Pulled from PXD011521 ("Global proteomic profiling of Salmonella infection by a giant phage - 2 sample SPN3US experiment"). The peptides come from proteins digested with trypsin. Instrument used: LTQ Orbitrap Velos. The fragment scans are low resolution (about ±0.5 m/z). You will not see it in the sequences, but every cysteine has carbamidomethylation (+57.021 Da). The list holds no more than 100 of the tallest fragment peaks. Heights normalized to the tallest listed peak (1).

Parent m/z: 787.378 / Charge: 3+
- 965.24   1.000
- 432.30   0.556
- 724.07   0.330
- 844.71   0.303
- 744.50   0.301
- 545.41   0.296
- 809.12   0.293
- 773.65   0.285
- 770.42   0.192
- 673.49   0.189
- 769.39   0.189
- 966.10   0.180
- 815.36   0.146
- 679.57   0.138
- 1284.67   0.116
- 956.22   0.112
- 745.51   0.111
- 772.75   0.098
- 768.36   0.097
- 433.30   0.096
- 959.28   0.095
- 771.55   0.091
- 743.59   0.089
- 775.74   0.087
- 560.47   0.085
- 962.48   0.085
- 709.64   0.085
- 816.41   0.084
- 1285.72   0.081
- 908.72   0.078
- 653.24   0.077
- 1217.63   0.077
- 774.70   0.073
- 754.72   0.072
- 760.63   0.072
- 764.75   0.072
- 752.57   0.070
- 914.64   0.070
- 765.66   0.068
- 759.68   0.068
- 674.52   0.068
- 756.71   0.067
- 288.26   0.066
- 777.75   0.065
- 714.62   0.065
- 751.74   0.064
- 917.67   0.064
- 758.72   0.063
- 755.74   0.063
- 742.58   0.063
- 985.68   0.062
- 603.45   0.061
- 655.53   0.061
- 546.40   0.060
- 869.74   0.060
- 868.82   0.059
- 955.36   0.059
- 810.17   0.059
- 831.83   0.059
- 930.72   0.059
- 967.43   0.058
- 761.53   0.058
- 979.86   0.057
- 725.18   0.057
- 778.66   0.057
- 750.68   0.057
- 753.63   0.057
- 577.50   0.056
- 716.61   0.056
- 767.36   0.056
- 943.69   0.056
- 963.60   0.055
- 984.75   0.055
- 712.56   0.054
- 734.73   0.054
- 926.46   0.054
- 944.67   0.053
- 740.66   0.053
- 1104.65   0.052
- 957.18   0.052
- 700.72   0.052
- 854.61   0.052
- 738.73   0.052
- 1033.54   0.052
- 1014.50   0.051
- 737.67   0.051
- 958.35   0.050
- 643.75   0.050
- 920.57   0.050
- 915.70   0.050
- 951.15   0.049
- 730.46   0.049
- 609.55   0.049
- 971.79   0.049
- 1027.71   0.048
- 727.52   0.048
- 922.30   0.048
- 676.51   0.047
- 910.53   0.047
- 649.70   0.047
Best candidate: DANNM(+15.99)TDALAALSAAVAAQLPCR
Probability correct: 0.80
Alternatives: DANNMTDALASLSAAVAAQLPCR (0.20)
The fragments do not clearly separate these candidates.
Marked peaks, assuming the first:
| m/z | ion |
|---|---|
| 432.30 | y(3) +PCR |
| 545.41 | y(4) +L |
| 673.49 | y(5) +Q |
| 744.50 | y(6) +A |
| 914.64 | y(8) +VA |
| 985.68 | y(9) +A |
| 962.48 | b(9) |
| 1033.54 | b(10) +A |
| 1104.65 | b(11) +A |
| 1217.63 | b(12) +L |
| 724.07 | b(15) 2+ +SAA |
| 773.65 | b(16) 2+ +V |
| 809.12 | b(17) 2+ +A |
| 844.71 | b(18) 2+ +A |
| 965.24 | b(20) 2+ +QL |
| 679.57 | b(14)-H2O 2+ |
| 956.22 | b(20)-H2O 2+ |
| 433.30 | y(3) 13C |
| 546.40 | y(4) 13C |
| 674.52 | y(5) 13C |
| 745.51 | y(6) 13C |
| 915.70 | y(8) 13C |
| 963.60 | b(9) 13C |